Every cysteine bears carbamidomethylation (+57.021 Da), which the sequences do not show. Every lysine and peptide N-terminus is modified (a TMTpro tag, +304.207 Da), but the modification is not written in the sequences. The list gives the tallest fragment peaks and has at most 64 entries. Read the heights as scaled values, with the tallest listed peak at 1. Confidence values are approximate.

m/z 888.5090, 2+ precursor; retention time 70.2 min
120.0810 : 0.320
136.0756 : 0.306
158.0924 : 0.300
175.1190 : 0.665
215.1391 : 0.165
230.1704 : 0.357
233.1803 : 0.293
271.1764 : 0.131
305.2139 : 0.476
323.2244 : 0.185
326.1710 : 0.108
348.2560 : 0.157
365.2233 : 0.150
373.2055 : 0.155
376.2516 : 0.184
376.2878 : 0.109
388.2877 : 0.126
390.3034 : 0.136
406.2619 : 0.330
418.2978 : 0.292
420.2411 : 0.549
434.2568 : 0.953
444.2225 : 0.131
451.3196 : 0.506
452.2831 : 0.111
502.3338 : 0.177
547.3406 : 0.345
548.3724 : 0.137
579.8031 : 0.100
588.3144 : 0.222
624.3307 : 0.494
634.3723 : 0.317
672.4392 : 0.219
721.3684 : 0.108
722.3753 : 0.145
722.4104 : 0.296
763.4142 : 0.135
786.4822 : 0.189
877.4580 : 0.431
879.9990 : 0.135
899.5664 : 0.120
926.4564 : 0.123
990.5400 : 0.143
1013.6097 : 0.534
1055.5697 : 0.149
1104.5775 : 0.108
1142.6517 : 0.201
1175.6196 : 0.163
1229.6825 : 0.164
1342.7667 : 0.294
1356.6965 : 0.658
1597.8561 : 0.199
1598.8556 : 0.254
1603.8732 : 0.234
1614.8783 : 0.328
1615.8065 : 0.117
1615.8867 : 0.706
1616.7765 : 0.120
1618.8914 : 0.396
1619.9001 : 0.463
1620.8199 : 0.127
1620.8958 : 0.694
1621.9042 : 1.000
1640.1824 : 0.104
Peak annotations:
* 158.0924 = y1-NH3+
* 175.1190 = y1+
* 271.1764 = y2-NH3+
* 305.2139 = cleaved tag
* 406.2619 = a1+
* 434.2568 = b1+
* 502.3338 = y4+
* 547.3406 = b2+
* 634.3723 = b3+
* 672.4392 = y6+
* 763.4142 = b4+
* 786.4822 = y7+
* 877.4580 = b5+
* 879.9990 = prec-NH3++
* 899.5664 = y8+
* 990.5400 = b6+
* 1013.6097 = y9+
* 1104.5775 = b7+
* 1142.6517 = y10+
* 1175.6196 = b8+
* 1229.6825 = y11+
* 1342.7667 = y12+
Assignment: ELSENINAVTLLR
Confidence: confident, 99%
Modified residues: only the fixed ones
Elemental formula: C71[13C]7H135N19[15N]2O25
Theoretical neutral mass: 1775.0114 Da
Precursor mass error: -4.4 ppm
Cleavages seen: 10 of 12
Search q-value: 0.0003
Protein match: Golgin subfamily A member 4 (Golga4, Q5U4E6)
Taxon: Rattus norvegicus

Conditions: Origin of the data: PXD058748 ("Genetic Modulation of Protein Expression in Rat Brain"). organism=Rattus norvegicus. The sample: material: whole brain. Digest: trypsin. The peptide ions were fragmented by HCD; the mass spectrometer was Orbitrap Fusion.